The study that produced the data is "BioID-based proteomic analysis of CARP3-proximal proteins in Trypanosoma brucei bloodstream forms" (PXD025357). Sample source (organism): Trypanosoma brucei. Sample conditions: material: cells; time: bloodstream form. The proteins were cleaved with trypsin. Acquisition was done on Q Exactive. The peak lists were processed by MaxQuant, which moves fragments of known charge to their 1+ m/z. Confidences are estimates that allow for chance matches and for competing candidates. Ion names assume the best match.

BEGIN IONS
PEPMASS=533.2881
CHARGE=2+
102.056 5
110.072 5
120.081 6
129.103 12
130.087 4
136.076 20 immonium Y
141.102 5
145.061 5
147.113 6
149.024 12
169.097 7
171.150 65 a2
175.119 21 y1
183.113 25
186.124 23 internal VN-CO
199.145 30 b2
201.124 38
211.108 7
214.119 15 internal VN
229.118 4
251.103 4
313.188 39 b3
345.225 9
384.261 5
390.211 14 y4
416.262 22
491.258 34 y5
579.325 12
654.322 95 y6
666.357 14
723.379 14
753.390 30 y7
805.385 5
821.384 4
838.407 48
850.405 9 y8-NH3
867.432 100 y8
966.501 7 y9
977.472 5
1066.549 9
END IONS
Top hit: VVNVYTGTGR
ID confidence: 0.99
Modifications: none | Calculated mass: 1064.5615 Da | Precursor mass error: +0.2 ppm | Matched intensity: 63% | Observed mass: 1064.562 Da | Residues the ladder does not order: G7-G9